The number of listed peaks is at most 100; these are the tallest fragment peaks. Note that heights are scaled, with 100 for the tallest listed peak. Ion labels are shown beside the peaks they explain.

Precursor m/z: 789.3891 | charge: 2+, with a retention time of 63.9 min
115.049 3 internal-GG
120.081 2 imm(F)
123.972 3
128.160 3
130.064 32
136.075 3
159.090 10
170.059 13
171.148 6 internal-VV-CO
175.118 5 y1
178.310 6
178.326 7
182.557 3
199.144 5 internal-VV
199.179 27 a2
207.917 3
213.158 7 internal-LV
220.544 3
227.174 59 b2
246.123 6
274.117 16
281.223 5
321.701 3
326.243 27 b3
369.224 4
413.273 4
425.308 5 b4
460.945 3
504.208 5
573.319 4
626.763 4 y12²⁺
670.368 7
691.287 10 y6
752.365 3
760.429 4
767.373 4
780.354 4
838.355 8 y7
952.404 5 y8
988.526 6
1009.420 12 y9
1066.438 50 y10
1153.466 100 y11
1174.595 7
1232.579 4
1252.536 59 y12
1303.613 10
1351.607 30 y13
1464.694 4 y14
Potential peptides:
* ILVVSGGNFGC[Nethylmaleimide]GSSR	99%
Matched intensity: 70%
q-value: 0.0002

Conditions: Species listed for the study: Yarrowia lipolytica and Rhodotorula toruloides. Recorded for this sample: strain: IFO0880; material: cells; method: label-free data-dependent acquisition, Orbitrap Fusion Lumos. Digestion protease: trypsin. Fragmentation method: HCD.